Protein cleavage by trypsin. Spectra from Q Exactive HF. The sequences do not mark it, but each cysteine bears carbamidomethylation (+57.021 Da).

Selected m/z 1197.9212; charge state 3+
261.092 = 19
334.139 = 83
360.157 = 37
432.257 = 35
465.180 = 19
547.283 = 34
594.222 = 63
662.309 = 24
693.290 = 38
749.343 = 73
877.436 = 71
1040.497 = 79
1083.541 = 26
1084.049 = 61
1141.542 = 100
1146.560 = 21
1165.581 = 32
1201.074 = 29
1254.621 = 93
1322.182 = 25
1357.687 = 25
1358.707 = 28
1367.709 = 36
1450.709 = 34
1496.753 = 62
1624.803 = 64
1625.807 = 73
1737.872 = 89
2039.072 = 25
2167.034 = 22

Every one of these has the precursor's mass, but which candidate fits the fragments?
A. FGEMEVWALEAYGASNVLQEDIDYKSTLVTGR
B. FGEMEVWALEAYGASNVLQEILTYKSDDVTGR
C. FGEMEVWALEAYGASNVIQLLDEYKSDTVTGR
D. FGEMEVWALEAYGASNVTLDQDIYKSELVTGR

Pick B, FGEMEVWALEAYGASNVLQEILTYKSDDVTGR.

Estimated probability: 99%
Ions assigned: 432.257 y4, 547.283 y5, 662.309 y6, 749.343 y7, 877.436 y8, 1040.497 y9, 1141.542 y10, 1254.621 y11, 1367.709 y12, 1496.753 y13, 1624.803 y14, 1083.541 y20²⁺, 334.139 b3, 465.180 b4, 594.222 b5, 693.290 b6, 261.092 EM internal, 360.157 MEV internal, 1084.049 y20²⁺ M+1, 1625.807 y14 M+1